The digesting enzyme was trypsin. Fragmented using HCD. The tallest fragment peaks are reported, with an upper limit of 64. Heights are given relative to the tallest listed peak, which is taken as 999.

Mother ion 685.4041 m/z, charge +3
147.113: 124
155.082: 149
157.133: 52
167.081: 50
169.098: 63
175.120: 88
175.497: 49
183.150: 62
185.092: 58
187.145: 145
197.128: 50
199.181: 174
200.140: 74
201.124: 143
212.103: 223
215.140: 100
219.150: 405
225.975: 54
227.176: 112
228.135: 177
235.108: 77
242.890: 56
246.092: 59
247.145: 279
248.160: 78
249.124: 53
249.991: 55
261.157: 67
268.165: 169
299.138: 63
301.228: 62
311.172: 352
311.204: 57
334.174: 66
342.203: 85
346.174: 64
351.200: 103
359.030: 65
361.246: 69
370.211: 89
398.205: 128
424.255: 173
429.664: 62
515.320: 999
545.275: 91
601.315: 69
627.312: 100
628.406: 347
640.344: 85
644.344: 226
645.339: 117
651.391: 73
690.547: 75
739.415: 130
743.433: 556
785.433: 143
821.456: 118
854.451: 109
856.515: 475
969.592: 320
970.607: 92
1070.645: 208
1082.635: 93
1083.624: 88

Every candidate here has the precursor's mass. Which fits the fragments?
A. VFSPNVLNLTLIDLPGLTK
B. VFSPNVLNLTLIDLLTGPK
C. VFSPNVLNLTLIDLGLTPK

VFSPNVLNLTLIDLPGLTK, candidate A.

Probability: 99%
Assigned peaks: 147.113 = y1 +K, 248.160 = y2 +T, 361.246 = y3 +L, 515.320 = y5 +PG, 628.406 = y6 +L, 743.433 = y7 +D, 856.515 = y8 +I, 969.592 = y9 +L, 1070.645 = y10 +T, 247.145 = b2 +VF, 334.174 = b3 +S, 545.275 = b5 +PN, 644.344 = b6 +V, 201.124 = y4-17^2+, 627.312 = b6-17, 739.415 = b7-18, 854.451 = b8-17, 219.150 = a2, 155.082 = PG internal, 167.081 = SP-18 internal, 185.092 = SP internal, 187.145 = LT-28 internal, 197.128 = LT-18 internal, 199.181 = LI-28 internal, 200.140 = LN-28 internal, 212.103 = PN internal, 215.140 = LT internal, 227.176 = LI internal, 228.135 = LN internal, 235.108 = FS internal, 268.165 = LPG internal, 299.138 = SPN internal, 311.172 = PNV internal, 342.203 = LID internal, 398.205 = SPNV internal, 424.255 = PNVL internal